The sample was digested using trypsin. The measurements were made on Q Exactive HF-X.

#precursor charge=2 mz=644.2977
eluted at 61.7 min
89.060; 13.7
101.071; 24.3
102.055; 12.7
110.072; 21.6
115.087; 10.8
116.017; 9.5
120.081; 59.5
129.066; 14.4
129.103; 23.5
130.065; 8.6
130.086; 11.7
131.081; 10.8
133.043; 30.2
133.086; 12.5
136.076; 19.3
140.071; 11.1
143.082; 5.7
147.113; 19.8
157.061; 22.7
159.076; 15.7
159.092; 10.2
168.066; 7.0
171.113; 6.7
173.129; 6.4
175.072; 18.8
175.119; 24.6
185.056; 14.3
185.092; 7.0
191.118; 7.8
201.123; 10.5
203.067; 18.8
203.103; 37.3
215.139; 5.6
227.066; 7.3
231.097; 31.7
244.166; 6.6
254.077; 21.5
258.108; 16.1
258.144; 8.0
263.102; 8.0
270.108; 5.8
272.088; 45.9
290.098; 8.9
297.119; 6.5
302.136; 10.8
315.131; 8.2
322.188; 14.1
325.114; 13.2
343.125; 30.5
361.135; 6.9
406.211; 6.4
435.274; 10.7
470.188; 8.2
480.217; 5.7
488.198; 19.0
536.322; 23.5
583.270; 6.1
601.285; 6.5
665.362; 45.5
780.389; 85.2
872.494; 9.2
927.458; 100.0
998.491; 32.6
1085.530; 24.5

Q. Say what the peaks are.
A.
175.12,y1
322.19,y2
435.27,y3
536.32,y4
665.36,y5
780.39,y6
927.46,y7
998.49,y8
1085.53,y9
203.07,b2
290.10,b3
361.14,b4
185.06,b2-H2O
272.09,b3-H2O
343.13,b4-H2O
175.07,a2
131.08,int SA-CO
159.08,int SA
203.10,int ET-CO
215.14,int TL
231.10,int ET
263.10,int FN(deam)
102.06,imm E
120.08,imm F

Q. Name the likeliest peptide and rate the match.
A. N(deam)SSAFN(deam)ETLFR (0.98)

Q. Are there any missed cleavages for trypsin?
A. No missed cleavages.

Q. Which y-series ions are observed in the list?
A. y1, y2, y3, y4, y5, y6, y7, y8 and y9.

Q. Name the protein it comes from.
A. Transferrin receptor protein 1 (TFRC, Q07891), residues 719 to 729; the same sequence is also encoded elsewhere (other genes: 2).

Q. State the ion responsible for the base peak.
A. m/z 927.458 represents y7, namely the last 7 residues (FNETLFR), charge 1+.